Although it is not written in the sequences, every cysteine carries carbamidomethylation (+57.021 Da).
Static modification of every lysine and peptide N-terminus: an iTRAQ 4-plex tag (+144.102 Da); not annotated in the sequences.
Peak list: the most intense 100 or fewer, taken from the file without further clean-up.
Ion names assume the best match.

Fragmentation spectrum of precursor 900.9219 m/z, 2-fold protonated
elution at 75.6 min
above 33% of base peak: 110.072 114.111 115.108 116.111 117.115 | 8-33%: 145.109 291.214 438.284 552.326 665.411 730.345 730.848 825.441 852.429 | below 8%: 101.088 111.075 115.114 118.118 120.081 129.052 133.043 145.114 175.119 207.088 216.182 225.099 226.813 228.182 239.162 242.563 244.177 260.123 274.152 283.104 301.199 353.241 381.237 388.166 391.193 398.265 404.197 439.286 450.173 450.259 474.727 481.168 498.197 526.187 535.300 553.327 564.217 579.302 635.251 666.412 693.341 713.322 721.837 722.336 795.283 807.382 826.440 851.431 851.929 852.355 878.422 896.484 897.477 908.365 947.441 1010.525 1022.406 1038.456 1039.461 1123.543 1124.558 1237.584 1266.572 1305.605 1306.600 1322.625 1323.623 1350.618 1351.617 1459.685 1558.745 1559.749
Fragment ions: 110.072 Imm-H | 111.075 Imm-H isotope | 114.111 tag reporter | 115.108 tag reporter | 115.114 tag reporter | 116.111 tag reporter | 117.115 tag reporter | 118.118 tag reporter isotope | 120.081 Imm-F | 133.043 Imm-C(cam) | 145.109 intact tag | 216.182 a1+ | 244.177 b1+ | 291.214 y1+ | 353.241 a2+ | 381.237 b2+ | 388.166 internal CIN | 404.197 b6-H3PO4++ | 438.284 y2+ | 439.286 y2+ isotope | 450.259 b3-H3PO4+ | 535.300 y3-NH3+ | 552.326 y3+ | 553.327 y3+ isotope | 579.302 b4-H3PO4+ | 665.411 y4+ | 666.412 y4+ isotope | 693.341 b5-H3PO4+ | 730.345 y11-H3PO4++ | 730.848 y11-H3PO4++ isotope | 807.382 b6-H3PO4+ | 825.441 y5+ | 826.440 y5+ isotope | 851.929 prec-H3PO4++ | 852.429 prec-H3PO4++ isotope | 878.422 b7-H3PO4+ | 896.484 y6+ | 1010.525 y7+ | 1038.456 b8-H3PO4+ | 1039.461 b8-H3PO4+ isotope | 1124.558 y8+ | 1322.625 y10-H3PO4+ | 1323.623 y10-H3PO4+ isotope | 1459.685 y11-H3PO4+
Possible peptides:
- VHS[+79.9663]ENNACINFK: 99%
Mods: phosphorylation on S3 | Theoretical neutral mass: 1799.8270 Da | Precursor mass error: +1.3 ppm | Intensity explained: 87% | From protein: Cyclin-dependent kinase 14 (Cdk14, O35495) | Residues: 93-104

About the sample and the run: Sample origin: Mus musculus. Conditions of this sample: material: primary astrocytes; extract: singly phosphorylated peptides; fraction: 2. Digestion was done with trypsin. Which instrument? Q Exactive.